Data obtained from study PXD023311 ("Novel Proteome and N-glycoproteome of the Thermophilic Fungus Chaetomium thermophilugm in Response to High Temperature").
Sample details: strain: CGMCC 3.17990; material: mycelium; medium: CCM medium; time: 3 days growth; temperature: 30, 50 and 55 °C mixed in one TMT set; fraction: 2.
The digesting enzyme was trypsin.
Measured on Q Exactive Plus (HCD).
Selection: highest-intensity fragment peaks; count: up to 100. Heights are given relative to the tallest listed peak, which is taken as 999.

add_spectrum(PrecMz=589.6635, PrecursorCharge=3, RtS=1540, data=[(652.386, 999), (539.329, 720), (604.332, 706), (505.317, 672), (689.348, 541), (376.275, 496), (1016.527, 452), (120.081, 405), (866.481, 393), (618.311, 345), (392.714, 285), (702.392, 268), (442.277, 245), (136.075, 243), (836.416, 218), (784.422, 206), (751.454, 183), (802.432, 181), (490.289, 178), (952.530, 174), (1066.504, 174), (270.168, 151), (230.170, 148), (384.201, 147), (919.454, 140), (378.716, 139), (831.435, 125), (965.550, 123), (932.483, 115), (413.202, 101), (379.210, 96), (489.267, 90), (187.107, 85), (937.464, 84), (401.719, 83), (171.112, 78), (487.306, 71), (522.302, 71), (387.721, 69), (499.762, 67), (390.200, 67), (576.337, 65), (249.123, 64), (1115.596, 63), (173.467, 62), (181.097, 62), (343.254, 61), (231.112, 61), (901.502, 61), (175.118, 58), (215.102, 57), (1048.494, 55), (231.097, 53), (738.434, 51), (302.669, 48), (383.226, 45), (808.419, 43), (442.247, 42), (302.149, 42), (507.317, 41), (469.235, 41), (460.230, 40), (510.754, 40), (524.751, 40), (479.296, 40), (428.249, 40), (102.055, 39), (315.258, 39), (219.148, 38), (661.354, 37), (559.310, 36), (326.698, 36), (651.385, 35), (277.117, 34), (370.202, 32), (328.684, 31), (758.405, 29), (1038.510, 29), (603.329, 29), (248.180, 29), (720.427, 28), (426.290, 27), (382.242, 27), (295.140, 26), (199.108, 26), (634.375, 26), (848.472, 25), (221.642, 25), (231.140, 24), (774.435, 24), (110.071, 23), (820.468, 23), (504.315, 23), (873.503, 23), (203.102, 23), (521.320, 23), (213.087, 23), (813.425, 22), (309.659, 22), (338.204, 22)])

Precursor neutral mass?
1765.969 Da, found by subtracting 1.00728 from the m/z and multiplying the difference by 3.

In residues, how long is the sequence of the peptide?
Its length is 11 residues.

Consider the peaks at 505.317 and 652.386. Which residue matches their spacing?
Taking the difference yields 147.069, in agreement with phenylalanine (F), residue mass 147.068.

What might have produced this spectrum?
(tmt)-IM(ox)NPTVDVFEK(tmt) (very strong, 99%)

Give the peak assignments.
102.055	Imm-E
120.081	Imm-F
171.112	int. PT-CO
181.097	int. PT-H2O
187.107	int. VD-CO
199.108	int. PT
215.102	int. VD
230.170	tag ion
249.123	int. FE-CO
277.117	int. FE
315.258	a1
326.698	y3^2
343.254	b1
376.275	y1
413.202	int. PTVD
426.290	b2-CH4SO
487.306	y2-H2O
490.289	b2
505.317	y2
576.337	a3
604.332	b3
634.375	y3-H2O
652.386	y3
738.434	b5-CH4SO
751.454	y4
774.435	a5
784.422	b5-H2O
802.432	b5
848.472	y5-H2O
866.481	y5
873.503	a6
901.502	b6
952.530	b7-CH4SO
965.550	y6
1016.527	b7
1115.596	b8

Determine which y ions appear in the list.
y1, y2, y3, y4, y5 and y6.

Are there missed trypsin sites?
The peptide contains none.